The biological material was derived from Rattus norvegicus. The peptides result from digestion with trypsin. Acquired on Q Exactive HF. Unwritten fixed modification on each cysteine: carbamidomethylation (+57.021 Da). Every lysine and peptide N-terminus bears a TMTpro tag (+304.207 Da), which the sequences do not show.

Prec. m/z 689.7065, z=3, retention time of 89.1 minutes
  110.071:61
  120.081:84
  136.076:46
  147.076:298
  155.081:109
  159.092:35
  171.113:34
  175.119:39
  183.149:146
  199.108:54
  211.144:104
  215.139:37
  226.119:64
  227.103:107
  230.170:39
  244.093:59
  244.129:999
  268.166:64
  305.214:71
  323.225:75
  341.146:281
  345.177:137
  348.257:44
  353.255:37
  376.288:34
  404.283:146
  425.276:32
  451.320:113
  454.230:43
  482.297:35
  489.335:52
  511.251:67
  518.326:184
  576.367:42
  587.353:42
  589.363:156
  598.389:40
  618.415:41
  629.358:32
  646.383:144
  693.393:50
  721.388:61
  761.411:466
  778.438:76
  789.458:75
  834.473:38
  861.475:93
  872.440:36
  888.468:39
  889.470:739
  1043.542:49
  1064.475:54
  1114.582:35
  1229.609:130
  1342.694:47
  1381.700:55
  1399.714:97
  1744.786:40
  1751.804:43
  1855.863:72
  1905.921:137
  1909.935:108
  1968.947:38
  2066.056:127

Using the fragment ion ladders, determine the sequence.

Precursor: m/z 689.7065; charge: 3+; neutral mass: 2066.098 Da.

Starting from water plus a proton (19.018), the y series reads from the C-terminus:
y1 147.076: +128.058 = Q
y2 244.129: +97.053 = P
y3 345.177: +101.048 = T
Final y -> MH+: 1721.93 = residues not identified by this step

For the b series, read from the N-terminus and start from a proton (1.007):
b1 404.283: +403.276 = V with the terminal +304.21
b2 518.326: +114.043 = N
b3 589.363: +71.037 = A
b4 646.383: +57.020 = G
b5 761.411: +115.028 = D
b6 889.470: +128.059 = Q
b8 1043.542: +154.072 = tentatively G + P, order unknown
b9 1114.582: +71.040 = A
b10 1229.609: +115.027 = D
b11 1342.694: +113.085 = L/I
b12 1399.714: +57.020 = G

Between the cleavages of b 1399.714 and y 345.177, by the precursor mass: 323.22 = residues not identified by this step

What the steps support is VNAGDQ[154.072 Da]ADLG[323.22 Da]TPQ; they leave the rest open. Mass does not tell L from I, so L stands for either.

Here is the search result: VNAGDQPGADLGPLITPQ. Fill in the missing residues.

154.072: PG, 154.074 by calculation
323.22: PLI, 323.221 by calculation
Its calculated mass is 2066.097 Da, and the precursor gives 2066.098.

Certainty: firm
Annotation:
147.076	y1
155.081	internal PG
171.113	internal LG
183.149	internal PL-CO
199.108	internal TP
211.144	internal PL
215.139	internal IT
226.119	y2-H2O
227.103	y2-NH3
244.093	internal DQ
244.129	y2
268.166	internal LGP
305.214	intact tag
341.146	internal DQP
345.177	y3
376.288	a1
404.283	b1
425.276	internal PLIT
454.230	internal PGADL
511.251	internal PGADLG
518.326	b2
589.363	b3
629.358	b4-NH3
646.383	b4
761.411	b5
861.475	a6
872.440	b6-NH3
889.470	b6
1043.542	b8
1114.582	b9
1229.609	b10
1342.694	b11
1381.700	b12-H2O
1399.714	b12